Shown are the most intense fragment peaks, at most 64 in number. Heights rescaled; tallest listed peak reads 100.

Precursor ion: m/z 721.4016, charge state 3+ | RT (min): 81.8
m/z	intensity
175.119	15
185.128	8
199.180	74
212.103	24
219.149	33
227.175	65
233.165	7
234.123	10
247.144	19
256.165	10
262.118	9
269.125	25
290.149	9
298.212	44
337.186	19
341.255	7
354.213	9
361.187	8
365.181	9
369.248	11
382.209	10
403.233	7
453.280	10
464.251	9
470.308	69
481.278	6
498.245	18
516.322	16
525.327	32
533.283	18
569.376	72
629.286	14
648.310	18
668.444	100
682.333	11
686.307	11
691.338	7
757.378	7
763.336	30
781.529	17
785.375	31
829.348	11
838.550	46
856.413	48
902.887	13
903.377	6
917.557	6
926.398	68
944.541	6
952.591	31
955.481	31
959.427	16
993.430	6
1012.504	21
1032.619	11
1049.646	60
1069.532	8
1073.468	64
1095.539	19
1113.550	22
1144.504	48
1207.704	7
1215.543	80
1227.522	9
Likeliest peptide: NFVHMGVAVGTPNGLVVPVVR (very high)
Modified residues: none | Molecular formula: C98H160N28O25S | Cleavages seen: 17 of 20 | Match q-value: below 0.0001 | From protein: Dihydrolipoyllysine-residue succinyltransferase component of 2-oxoglutarate dehydrogenase complex (Pden_0554, A1AZH2) | Protein positions: 370-390 | Protein's organism: Paracoccus denitrificans | Observed mass: 2161.183 Da | Order taken from the database: N1-F2, P18-V20
Assignments:
y1	175.12
internal-PN	212.10
internal-FV-CO	219.15
a2	234.12
internal-FV	247.14
b2	262.12
internal-PNG	269.13
b3	361.19
internal-PNGL	382.21
y4-NH3	453.28
y4	470.31
internal-PNGLV	481.28
b4	498.25
y10 2+	525.33
y5	569.38
b5	629.29
y6	668.44
b14-H2O 2+	682.33
b6	686.31
b14 2+	691.34
a7	757.38
y7	781.53
b7	785.38
y8	838.55
b8	856.41
y9	952.59
b9	955.48
b10	1012.50
y10-NH3	1032.62
y10	1049.65
b11-H2O	1095.54
b11	1113.55
y12	1207.70
Further peaks fit a co-eluting peptide: LLAAFYDDWTAR, 2+, precursor 721.36. Ions: b2 227.18, b3 298.21, b4 369.25, y4 533.28, y5 648.31, y6 763.34, y7 926.40, y8 1073.47, y9 1144.50, y10 1215.54

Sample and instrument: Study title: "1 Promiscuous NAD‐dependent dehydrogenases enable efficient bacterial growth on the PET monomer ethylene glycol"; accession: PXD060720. The sample is from Paracoccus denitrificans SD1. The study asks which enzymes let Paracoccus denitrificans grow on the PET monomer ethylene glycol. Label-free whole-cell proteomics compared cells grown on ethylene glycol with cells grown on glyoxylate, and also profiled laboratory-evolved strains grown on ethylene glycol. Sample conditions: material: cells. Proteins were proteolysed with trypsin. The peptide ions were fragmented by HCD; the mass spectrometer was Orbitrap Exploris 480.